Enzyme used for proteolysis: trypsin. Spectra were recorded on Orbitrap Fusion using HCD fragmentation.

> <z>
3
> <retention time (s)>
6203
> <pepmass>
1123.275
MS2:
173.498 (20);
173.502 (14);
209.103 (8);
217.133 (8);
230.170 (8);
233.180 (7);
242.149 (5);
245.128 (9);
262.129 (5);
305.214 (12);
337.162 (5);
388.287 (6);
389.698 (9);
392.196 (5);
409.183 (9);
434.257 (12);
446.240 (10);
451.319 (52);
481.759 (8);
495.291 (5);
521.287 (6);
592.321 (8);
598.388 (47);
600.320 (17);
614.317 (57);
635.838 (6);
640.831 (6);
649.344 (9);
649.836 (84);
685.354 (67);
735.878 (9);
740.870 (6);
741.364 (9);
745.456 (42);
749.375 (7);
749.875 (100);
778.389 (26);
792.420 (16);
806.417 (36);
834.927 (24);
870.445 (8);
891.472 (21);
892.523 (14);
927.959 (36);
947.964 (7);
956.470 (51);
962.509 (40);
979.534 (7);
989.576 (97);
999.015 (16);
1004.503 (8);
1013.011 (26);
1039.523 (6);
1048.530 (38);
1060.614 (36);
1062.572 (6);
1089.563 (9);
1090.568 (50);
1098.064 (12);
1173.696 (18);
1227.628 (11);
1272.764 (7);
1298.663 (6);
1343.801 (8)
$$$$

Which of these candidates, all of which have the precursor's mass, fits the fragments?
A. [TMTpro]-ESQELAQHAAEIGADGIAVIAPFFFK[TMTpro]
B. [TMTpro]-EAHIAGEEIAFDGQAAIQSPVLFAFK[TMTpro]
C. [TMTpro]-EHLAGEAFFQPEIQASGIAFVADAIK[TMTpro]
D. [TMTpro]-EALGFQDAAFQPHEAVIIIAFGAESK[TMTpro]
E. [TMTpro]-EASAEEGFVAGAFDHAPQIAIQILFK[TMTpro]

Chosen: A ([TMTpro]-ESQELAQHAAEIGADGIAVIAPFFFK[TMTpro]). In terms of matched b and y ions, the counts are 31 for A, 3 for B, 2 for C, 2 for D and 5 for E.

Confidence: 99%
Peaks accounted for:
- 209.103: internal HA
- 217.133: internal PF-CO
- 242.149: internal IGA
- 245.128: internal PF
- 305.214: tag ion
- 337.162: internal AQH
- 392.196: internal PFF
- 409.183: internal HAAE
- 434.257: b1
- 451.319: y1
- 495.291: y5 2+
- 521.287: b2
- 598.388: y2
- 614.317: b8 2+
- 640.831: b9-H2O 2+
- 649.344: b3
- 649.836: b9 2+
- 685.354: b10 2+
- 740.870: b11-H2O 2+
- 741.364: b11-NH3 2+
- 745.456: y3
- 749.875: b11 2+
- 778.389: b4
- 806.417: b12 2+
- 834.927: b13 2+
- 870.445: b14 2+
- 891.472: b5
- 892.523: y4
- 927.959: b15 2+
- 947.964: b16-NH3 2+
- 956.470: b16 2+
- 962.509: b6
- 989.576: y5
- 1004.503: b17-NH3 2+
- 1013.011: b17 2+
- 1039.523: b18-H2O 2+
- 1048.530: b18 2+
- 1060.614: y6
- 1062.572: a7
- 1090.568: b7
- 1098.064: b19 2+
- 1173.696: y7
- 1227.628: b8
- 1272.764: y8
- 1298.663: b9
- 1343.801: y9